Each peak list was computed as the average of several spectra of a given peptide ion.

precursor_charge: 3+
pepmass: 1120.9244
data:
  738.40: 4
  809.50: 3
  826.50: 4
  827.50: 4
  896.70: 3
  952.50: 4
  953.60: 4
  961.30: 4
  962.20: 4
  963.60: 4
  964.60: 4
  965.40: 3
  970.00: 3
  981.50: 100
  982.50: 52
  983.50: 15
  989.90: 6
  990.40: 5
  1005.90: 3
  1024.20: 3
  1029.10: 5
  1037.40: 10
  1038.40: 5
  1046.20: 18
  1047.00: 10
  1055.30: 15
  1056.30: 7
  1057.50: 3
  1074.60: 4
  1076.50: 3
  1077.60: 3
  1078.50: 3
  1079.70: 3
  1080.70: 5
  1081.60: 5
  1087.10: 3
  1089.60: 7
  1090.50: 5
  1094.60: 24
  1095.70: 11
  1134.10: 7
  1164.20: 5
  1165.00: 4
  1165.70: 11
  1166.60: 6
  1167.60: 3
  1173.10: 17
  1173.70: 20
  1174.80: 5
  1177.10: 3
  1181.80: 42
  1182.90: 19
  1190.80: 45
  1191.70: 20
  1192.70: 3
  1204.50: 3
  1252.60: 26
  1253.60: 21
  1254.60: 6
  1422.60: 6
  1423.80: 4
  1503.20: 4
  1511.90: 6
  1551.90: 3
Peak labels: 981.50 [y9] | 982.50 [y9 isotope] | 1190.80 [b23 2+] | 1181.80 [b23-H2O 2+] | 1252.60 [y12] | 1094.60 [y10] | 1253.60 [y12 isotope] | 1046.20 [b20-H2O 2+] | 1055.30 [b20 2+] | 1165.70 [y11] | 1095.70 [y10 isotope] | 1134.10 [b22 2+] | 1166.60 [y11 isotope] | 1074.60 [b10] | 970.00 [b18 2+] | 1551.90 [y15] | 1077.60 [y10-NH3]
Match: VLHPLLTATQEGNYNGTEGISALPFNGIILAH [0.90]
Monoisotopic mass: 3359.7514 Da
Matched intensity: 58%
Order not shown by the fragments: V1-Q10, E11-T17, G19-I20, P24-H32

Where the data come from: Sample: Escherichia coli. Fragmentation used: CID. Fragments were measured at unit resolution, so match them within 0.5 m/z.